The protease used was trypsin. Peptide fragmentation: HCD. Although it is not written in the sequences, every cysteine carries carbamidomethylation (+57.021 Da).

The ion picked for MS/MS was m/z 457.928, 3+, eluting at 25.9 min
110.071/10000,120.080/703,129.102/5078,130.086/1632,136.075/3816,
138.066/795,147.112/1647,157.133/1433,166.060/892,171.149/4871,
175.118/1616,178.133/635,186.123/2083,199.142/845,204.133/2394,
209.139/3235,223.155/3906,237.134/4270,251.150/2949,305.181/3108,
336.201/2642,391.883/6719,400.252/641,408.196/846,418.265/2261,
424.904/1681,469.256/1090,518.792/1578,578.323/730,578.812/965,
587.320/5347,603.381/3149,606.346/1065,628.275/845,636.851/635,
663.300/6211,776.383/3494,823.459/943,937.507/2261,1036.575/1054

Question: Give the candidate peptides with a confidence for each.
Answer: VVHVNGYGKITGK
ID confidence: 99%

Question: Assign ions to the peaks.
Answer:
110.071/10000 immonium H,120.080/703 ?,129.102/5078 y1-H2O,130.086/1632 y1-NH3,136.075/3816 immonium Y,
138.066/795 ?,147.112/1647 y1,157.133/1433 ?,166.060/892 ?,171.149/4871 a2,
175.118/1616 ?,178.133/635 ?,186.123/2083 y2-H2O,199.142/845 b2,204.133/2394 y2,
209.139/3235 internal-VH-CO,223.155/3906 ?,237.134/4270 internal-VH,251.150/2949 ?,305.181/3108 y3,
336.201/2642 b3,391.883/6719 y11^3,400.252/641 y4-H2O,408.196/846 internal-HVNG,418.265/2261 y4,
424.904/1681 y12^3,469.256/1090 y9^2,518.792/1578 y10^2,578.323/730 ?,578.812/965 y11-NH3^2,
587.320/5347 y11^2,603.381/3149 y6,606.346/1065 ?,628.275/845 ?,636.851/635 y12^2,
663.300/6211 ?,776.383/3494 ?,823.459/943 y8,937.507/2261 y9,1036.575/1054 y10